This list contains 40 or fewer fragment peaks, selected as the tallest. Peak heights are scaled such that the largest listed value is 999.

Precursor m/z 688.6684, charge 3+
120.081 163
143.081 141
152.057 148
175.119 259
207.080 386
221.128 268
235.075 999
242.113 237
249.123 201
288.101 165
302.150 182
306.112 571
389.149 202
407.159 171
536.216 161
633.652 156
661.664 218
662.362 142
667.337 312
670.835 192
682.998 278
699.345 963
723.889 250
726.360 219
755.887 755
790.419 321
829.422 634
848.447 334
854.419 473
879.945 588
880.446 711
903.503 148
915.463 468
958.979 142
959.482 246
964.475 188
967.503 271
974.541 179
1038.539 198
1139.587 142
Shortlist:
- M[Oxidation]SATFIGNSTAIQEM[Oxidation]FKR (0.99)
Modifications: oxidation on M1 and oxidation on M15
Error: +0.9 ppm
Explained intensity: 89%
Bonds covered: 13 of 17
Protein's organism: Chlamydomonas reinhardtii
Order not shown by the fragments: N8-S9, E14-K17
What each peak is:
120.081: immonium F
175.119: y1
207.080: a2
221.128: int. TF-28
235.075: b2
242.113: b3-64
249.123: int. TF
288.101: b3-18
306.112: b3
389.149: b4-18
407.159: b4
536.216: b5-18
662.362: y5-64
667.337: p-64^3+
670.835: y11^2+
682.998: p-17^3+
699.345: y12^2+
723.889: y13-64^2+
726.360: y5
755.887: y13^2+
790.419: y6-64
829.422: y14^2+
854.419: y6
879.945: y15^2+
880.446: y15^2+ iso1
903.503: y7-64
915.463: y16^2+
958.979: y17^2+
959.482: y17^2+ iso1
967.503: y7
974.541: y8-64
1038.539: y8
1139.587: y9

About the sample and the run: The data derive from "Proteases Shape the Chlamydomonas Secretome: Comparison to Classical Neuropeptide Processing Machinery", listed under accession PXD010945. Organism(s): Chlamydomonas reinhardtii. Digestion was done with trypsin. Source instrument: Orbitrap Fusion.